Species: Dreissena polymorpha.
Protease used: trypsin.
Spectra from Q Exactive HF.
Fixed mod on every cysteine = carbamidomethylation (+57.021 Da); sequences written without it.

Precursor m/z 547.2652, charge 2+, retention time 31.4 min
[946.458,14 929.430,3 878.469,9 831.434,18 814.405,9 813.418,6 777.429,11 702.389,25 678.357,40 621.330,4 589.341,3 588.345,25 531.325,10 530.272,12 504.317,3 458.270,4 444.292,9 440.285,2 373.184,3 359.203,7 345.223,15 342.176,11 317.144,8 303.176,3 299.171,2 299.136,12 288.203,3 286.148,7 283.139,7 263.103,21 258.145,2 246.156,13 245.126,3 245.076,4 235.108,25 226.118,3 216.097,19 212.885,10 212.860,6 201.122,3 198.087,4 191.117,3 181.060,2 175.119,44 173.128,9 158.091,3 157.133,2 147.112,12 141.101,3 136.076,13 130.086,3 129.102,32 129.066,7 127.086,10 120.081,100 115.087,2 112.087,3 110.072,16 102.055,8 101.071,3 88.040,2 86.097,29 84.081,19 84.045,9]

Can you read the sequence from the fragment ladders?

With a charge of 2+, the precursor at m/z 547.2652 amounts to 1092.516 Da as a neutral molecule.

y-ion series, C-terminus onward, starting at 19.018 (water plus a proton):
y1 175.119: +156.101 = R
y2 246.156: +71.037 = A
y3 345.223: +99.067 = V
y4 444.292: +99.069 = V
y5 531.325: +87.033 = S
y6 588.345: +57.020 = G
y7 702.389: +114.044 = N
y8 831.434: +129.045 = E
y9 946.458: +115.024 = D
From the last y ion to the whole peptide (MH+): 147.07 = F

The spectrum is assigned to FDENGSVVAR, calculated mass 1092.520 Da.

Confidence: confident
Ions assigned: y1 175.119; y2 246.156; y3 345.223; y4 444.292; y5 531.325; y6 588.345; y7 702.389; y8 831.434; y9 946.458; b2 263.103; y1-NH3 158.091; y8-H2O 813.418; y8-NH3 814.405; y9-NH3 929.430; a2 235.108; internal DE 245.076; imm(E-H2O) 84.045; imm(D) 88.040; imm(E) 102.055; imm(R-NH3) 112.087; imm(F) 120.081
Likely also present: TNTVGYVPSR, charge 2, m/z 547.29; its peaks: b2 216.097; b3 317.144; y3 359.203; y4 458.270; y5 621.330; y6 678.357; y7 777.429; y8 878.469